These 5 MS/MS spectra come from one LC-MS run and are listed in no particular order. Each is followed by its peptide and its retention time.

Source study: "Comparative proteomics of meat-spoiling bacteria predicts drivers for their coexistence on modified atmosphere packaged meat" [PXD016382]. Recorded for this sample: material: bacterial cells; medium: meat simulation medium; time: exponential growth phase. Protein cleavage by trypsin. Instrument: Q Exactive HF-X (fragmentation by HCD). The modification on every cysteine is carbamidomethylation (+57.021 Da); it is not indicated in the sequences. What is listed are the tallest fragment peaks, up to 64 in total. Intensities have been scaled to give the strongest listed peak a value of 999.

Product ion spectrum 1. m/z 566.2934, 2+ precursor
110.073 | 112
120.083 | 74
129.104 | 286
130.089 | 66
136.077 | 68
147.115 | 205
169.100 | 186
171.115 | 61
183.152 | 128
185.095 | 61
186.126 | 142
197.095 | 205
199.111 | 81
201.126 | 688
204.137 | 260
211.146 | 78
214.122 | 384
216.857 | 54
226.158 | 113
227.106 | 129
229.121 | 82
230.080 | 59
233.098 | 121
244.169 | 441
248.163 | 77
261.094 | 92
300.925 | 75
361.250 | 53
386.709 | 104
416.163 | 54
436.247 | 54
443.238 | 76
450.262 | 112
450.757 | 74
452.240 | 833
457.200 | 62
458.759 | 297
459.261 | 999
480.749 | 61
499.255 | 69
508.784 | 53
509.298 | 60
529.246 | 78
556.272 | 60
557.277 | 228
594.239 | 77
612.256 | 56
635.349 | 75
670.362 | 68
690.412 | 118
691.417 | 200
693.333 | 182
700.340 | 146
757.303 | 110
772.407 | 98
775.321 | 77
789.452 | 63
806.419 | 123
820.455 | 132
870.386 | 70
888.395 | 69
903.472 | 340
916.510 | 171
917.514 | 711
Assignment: EMVHDYLPK
Chance of being right: 90%
Also possible: DIPLKDMDGK (5%)
Fragment annotation, taking the likeliest candidate: immonium H (110.073), y1-H2O (129.104), y1-NH3 (130.089), immonium Y (136.077), y1 (147.115), y2-H2O (226.158), a2 (233.098), y2 (244.169), b2 (261.094), y6++ (386.709), y7++ (436.247), p-H2O++ (557.277), b5-H2O (594.239), b5 (612.256), y5 (635.349), b6-H2O (757.303), y6 (772.407), b6 (775.321), b7-H2O (870.386)
RT (min): 37.7

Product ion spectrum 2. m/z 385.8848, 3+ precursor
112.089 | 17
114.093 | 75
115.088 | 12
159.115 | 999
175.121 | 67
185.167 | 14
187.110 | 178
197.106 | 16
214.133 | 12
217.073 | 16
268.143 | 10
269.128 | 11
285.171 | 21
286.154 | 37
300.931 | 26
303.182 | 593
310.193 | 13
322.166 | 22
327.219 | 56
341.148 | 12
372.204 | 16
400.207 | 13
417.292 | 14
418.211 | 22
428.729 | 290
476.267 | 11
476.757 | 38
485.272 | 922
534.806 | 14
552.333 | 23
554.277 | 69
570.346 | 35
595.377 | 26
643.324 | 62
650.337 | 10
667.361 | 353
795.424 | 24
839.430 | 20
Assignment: SVIGRPQN[+0.9840]QR
Chance of being right: 99%
Fragment annotation: immonium R-NH3 (112.089), a2 (159.115), y1 (175.121), b2 (187.110), internal GR (214.133), y2-H2O (285.171), y2-NH3 (286.154), y2 (303.182), y5++ (322.166), internal IGR (327.219), internal PQN[+0.9840] (341.148), y3 (418.211), y7++ (428.729), y8-NH3++ (476.757), y8++ (485.272), y9++ (534.806), y5 (643.324), y7-NH3 (839.430)
RT (min): 24.5

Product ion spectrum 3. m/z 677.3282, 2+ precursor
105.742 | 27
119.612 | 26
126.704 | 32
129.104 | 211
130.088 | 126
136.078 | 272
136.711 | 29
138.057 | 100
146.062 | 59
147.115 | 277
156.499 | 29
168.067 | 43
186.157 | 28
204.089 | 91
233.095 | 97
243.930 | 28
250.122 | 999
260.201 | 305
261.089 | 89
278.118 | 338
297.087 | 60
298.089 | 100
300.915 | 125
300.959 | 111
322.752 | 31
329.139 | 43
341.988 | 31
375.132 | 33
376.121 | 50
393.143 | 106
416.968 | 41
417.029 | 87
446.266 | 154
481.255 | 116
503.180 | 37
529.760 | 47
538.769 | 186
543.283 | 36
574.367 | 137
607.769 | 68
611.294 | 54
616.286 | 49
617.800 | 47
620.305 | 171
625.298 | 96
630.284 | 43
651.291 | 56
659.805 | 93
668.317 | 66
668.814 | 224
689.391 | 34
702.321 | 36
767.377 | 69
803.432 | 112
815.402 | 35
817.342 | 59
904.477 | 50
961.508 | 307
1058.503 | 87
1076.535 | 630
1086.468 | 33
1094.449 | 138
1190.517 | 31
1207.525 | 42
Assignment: NYDGTNDKGEIK
Chance of being right: 99%
Fragment annotation: y1-H2O (129.104), y1-NH3 (130.088), immonium Y (136.078), y1 (147.115), a2 (250.122), y2 (260.201), b2-NH3 (261.089), b2 (278.118), b3-H2O (375.132), b3-NH3 (376.121), b3 (393.143), y4 (446.266), y9++ (481.255), y10-H2O++ (529.760), y10++ (538.769), y5 (574.367), y11-H2O++ (611.294), y11++ (620.305), p-H2O++ (668.317), p-NH3++ (668.814), y6 (689.391), y7 (803.432), y8 (904.477), y9 (961.508), y10-H2O (1058.503), y10 (1076.535), b10 (1094.449), b11-NH3 (1190.517), b11 (1207.525)
RT (min): 24.8

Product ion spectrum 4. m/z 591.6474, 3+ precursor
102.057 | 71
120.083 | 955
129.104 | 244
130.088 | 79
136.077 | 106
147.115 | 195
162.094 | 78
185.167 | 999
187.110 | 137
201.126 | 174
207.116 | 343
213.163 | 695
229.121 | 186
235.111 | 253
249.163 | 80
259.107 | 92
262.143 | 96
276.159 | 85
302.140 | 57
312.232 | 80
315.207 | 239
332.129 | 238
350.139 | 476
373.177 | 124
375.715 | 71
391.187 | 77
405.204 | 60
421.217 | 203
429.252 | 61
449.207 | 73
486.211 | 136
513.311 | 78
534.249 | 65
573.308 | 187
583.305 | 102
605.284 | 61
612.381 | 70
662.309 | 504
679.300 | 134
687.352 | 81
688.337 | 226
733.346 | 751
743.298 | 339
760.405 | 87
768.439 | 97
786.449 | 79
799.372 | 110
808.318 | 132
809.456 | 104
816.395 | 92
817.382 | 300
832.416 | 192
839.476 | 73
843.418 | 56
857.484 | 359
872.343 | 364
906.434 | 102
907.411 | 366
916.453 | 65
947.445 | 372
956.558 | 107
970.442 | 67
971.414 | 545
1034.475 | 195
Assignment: KPSTVVSSAVEN[+0.9840]GSNPAK
Chance of being right: 99%
Fragment annotation: immonium E (102.057), y1-H2O (129.104), y1-NH3 (130.088), y1 (147.115), y2-NH3 (201.126), y3 (315.207), y4 (429.252), b5 (513.311), y6 (573.308), b6 (612.381), y7 (688.337), b8-H2O (768.439), b8 (786.449), y8-H2O (799.372), y8 (817.382), b9-H2O (839.476), b9 (857.484), y9 (916.453), b10 (956.558)
RT (min): 30.8

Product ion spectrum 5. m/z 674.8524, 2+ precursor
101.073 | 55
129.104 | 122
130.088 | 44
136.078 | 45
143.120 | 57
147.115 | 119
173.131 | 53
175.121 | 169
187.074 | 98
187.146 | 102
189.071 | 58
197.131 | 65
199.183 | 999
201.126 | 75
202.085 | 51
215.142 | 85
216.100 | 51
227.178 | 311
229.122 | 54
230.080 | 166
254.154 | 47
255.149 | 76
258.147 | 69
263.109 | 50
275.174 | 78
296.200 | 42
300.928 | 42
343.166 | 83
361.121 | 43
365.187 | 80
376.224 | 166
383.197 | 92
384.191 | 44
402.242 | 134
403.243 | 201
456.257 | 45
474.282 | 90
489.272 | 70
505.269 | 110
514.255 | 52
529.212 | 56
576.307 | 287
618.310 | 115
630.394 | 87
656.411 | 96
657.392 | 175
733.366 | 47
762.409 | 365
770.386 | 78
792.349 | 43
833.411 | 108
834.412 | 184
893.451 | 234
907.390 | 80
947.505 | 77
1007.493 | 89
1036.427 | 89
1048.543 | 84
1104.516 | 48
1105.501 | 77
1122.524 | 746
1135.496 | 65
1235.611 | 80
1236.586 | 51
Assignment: ILN[+0.9840]NMSVAETQK
Chance of being right: 95%
Fragment annotation: immonium Q (101.073), y1-H2O (129.104), y1-NH3 (130.088), y1 (147.115), a2 (199.183), internal LN[+0.9840]-CO (201.126), internal N[+0.9840]N-CO (202.085), b2 (227.178), internal LN[+0.9840] (229.122), internal N[+0.9840]N (230.080), y2-NH3 (258.147), y2 (275.174), internal LN[+0.9840]N (343.166), internal N[+0.9840]NM (361.121), y3 (376.224), y4 (505.269), y5 (576.307), y11++ (618.310), y7 (762.409), y8 (893.451), y9 (1007.493), y10-H2O (1104.516), y10-NH3 (1105.501), y10 (1122.524), y11 (1235.611)
RT (min): 38.8